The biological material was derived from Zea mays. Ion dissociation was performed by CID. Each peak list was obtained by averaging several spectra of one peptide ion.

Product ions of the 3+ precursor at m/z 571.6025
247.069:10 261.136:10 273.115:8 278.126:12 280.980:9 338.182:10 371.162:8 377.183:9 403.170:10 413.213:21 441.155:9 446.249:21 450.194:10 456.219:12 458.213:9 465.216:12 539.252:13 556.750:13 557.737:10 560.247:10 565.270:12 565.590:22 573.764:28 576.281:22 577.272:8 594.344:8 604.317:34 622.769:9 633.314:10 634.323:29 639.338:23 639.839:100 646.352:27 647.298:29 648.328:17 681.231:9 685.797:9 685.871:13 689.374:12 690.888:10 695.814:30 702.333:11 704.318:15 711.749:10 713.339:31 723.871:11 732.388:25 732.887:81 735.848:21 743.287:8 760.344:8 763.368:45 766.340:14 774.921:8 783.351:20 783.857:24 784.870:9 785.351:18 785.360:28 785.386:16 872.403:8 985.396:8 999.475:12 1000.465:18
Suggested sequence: FGTNFFGASAHYTHR
Confidence in the match: 0.99
PTMs: none
Chemical formula: C79H105N23O21
Bonds covered: 8 of 14
Order taken from the database: G2-T3, G7-A10, T13-R15
Peaks accounted for: {"413.213": "y3", "576.281": "y4", "713.339": "y5", "999.475": "y9", "573.764": "y10^2+", "647.298": "y11^2+", "704.318": "y12^2+", "783.351": "y14^2+", "695.814": "y12-NH3^2+", "560.247": "b11-H2O^2+", "565.590": "p-H2O^3+", "273.115": "int GTN", "783.857": "y14^2+ M+1"}